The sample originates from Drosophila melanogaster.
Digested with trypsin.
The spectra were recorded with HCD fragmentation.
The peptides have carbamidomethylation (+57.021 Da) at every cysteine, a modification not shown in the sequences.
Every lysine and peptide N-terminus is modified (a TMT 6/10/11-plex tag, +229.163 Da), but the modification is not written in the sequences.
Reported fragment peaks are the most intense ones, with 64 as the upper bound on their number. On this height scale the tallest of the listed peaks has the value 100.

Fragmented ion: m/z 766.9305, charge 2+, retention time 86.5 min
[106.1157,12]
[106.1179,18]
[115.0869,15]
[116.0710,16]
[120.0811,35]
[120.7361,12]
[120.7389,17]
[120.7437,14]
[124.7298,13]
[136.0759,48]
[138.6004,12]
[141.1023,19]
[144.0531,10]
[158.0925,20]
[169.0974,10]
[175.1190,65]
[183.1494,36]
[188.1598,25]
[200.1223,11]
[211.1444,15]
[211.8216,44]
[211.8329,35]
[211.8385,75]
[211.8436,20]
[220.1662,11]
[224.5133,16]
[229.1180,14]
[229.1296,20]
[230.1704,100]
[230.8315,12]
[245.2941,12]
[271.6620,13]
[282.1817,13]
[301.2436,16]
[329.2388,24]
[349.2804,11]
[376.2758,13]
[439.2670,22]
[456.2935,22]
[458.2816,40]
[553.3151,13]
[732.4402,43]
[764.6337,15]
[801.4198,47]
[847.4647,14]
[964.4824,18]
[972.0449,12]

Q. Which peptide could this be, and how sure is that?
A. VEIDDYLPLAR
Estimated confidence: confident, 99%
Alternatives: -

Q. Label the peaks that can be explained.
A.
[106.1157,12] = ?
[106.1179,18] = ?
[115.0869,15] = ?
[116.0710,16] = ?
[120.0811,35] = ?
[120.7361,12] = ?
[120.7389,17] = ?
[120.7437,14] = ?
[124.7298,13] = ?
[136.0759,48] = immonium Y
[138.6004,12] = ?
[141.1023,19] = ?
[144.0531,10] = ?
[158.0925,20] = y1-NH3
[169.0974,10] = ?
[175.1190,65] = y1
[183.1494,36] = ?
[188.1598,25] = ?
[200.1223,11] = ?
[211.1444,15] = ?
[211.8216,44] = ?
[211.8329,35] = ?
[211.8385,75] = ?
[211.8436,20] = ?
[220.1662,11] = ?
[224.5133,16] = ?
[229.1180,14] = ?
[229.1296,20] = y2-NH3
[230.1704,100] = cleaved tag
[230.8315,12] = ?
[245.2941,12] = ?
[271.6620,13] = ?
[282.1817,13] = int(PLA)
[301.2436,16] = a1
[329.2388,24] = b1
[349.2804,11] = ?
[376.2758,13] = ?
[439.2670,22] = y4-NH3
[456.2935,22] = y4
[458.2816,40] = b2
[553.3151,13] = ?
[732.4402,43] = y6
[764.6337,15] = ?
[801.4198,47] = b5
[847.4647,14] = y7
[964.4824,18] = b6
[972.0449,12] = ?